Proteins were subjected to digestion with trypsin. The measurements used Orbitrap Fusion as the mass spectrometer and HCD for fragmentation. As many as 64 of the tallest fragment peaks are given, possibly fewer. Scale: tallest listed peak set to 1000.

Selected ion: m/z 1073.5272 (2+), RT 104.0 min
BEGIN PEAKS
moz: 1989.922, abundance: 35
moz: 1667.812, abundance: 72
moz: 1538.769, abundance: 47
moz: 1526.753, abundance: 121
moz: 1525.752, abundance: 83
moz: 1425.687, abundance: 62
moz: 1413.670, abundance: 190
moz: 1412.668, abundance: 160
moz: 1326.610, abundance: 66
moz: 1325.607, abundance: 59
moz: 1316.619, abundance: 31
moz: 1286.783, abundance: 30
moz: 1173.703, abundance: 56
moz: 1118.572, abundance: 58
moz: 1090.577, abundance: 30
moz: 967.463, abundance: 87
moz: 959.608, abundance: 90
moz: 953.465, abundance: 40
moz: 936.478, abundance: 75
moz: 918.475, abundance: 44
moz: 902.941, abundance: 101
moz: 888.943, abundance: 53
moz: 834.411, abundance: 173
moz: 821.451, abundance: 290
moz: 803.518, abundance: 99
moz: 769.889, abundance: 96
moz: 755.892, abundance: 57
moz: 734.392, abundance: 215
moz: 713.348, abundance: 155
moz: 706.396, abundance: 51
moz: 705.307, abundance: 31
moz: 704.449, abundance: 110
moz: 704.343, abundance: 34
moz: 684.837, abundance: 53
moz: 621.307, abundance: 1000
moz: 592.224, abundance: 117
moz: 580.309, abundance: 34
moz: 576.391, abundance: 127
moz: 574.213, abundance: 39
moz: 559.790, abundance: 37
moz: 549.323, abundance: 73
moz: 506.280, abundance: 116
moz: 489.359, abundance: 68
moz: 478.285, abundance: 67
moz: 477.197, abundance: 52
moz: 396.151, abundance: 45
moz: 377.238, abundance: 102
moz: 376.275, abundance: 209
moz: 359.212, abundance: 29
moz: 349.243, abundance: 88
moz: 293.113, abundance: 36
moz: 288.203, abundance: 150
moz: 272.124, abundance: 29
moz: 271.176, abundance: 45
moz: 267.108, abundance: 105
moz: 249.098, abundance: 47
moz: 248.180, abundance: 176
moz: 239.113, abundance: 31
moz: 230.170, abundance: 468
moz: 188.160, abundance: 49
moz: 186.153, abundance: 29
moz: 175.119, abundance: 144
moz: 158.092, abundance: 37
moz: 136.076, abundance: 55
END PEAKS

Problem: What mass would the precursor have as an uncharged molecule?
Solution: Mass (neutral) 2145.040 Da, computed as (m/z − 1.00728) × 2.

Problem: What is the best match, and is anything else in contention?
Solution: (+229.16)-FEDIPSYEDLQYELR
Confidence in the match: near certain, 99%

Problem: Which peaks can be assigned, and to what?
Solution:
621.307 b3
230.170 tag ion
821.451 y6
734.392 b4
1413.670 y11 13C
1412.668 y11
288.203 y2
175.119 y1
1526.753 y12 13C
592.224 int(PSYED)
506.280 b2
377.238 b1
349.243 a1
1525.752 y12
936.478 y7
478.285 a2
1326.610 b9 13C
1325.607 b9
136.076 Imm-Y
477.197 int(PSYE)
706.396 a4
271.176 y2-NH3
918.475 b6
158.092 y1-NH3
293.113 int(YE)
580.309 y4
705.307 int(PSYEDL)